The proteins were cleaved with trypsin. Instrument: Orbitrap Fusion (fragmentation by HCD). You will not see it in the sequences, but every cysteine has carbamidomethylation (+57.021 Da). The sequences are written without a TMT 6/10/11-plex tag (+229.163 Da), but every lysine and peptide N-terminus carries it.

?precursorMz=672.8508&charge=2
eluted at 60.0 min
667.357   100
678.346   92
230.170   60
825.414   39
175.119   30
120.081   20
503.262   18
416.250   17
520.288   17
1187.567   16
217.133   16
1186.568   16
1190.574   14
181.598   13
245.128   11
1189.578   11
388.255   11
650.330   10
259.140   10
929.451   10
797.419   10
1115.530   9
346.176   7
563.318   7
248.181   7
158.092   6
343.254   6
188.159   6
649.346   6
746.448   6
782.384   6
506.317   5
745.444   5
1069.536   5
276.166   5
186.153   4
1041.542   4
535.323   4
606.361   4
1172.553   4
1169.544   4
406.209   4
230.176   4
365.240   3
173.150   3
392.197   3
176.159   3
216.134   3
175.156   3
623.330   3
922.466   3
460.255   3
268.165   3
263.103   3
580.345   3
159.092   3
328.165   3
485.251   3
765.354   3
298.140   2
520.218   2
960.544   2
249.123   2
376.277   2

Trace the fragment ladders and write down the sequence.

The precursor, m/z 672.8508 with charge state 2+, has neutral mass 1343.687 Da.

y series, read from the C-terminus, starting from water plus a proton (19.018):
y1 175.119: +156.101 = R
y2 276.166: +101.047 = T
y4 520.288: +244.122 = tentatively F + P, or L/I + M, order unknown
y5 667.357: +147.069 = F
y6 782.384: +115.027 = D
y7 929.451: +147.067 = F
Delta mass, final y ion to intact peptide (MH+): 415.24 = W with the terminal +229.16

From a start of one proton (1.007), the b ions read from the N-terminal end:
b1 416.250: +415.243 = W with the terminal +229.16
b2 563.318: +147.068 = F
b3 678.346: +115.028 = D
b4 825.414: +147.068 = F
b5 922.466: +97.052 = P
b6 1069.536: +147.070 = F
Gap from the last b ion to MH+ - H2O: 257.15 = tentatively R + T, order unknown

The match is the peptide WFDFPFTR. Its calculated mass is 1343.687 Da.

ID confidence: 0.99
Fragment matches: 120.081 = Imm-F, 158.092 = y1-NH3, 159.092 = Imm-W, 175.119 = y1, 217.133 = int. FP-CO, 230.170 = whole tag, 245.128 = int. FP, 249.123 = int. FT, 259.140 = y2-NH3, 263.103 = int. FD, 276.166 = y2, 328.165 = int. PFT-H2O, 346.176 = int. PFT, 388.255 = a1, 392.197 = int. FPF, 406.209 = y3-NH3, 416.250 = b1, 503.262 = y4-NH3, 520.288 = y4, 535.323 = a2, 563.318 = b2, 649.346 = y5-H2O, 650.330 = y5-NH3, 667.357 = y5, 678.346 = b3, 765.354 = y6-NH3, 782.384 = y6, 797.419 = a4, 825.414 = b4, 922.466 = b5, 929.451 = y7, 1041.542 = a6, 1069.536 = b6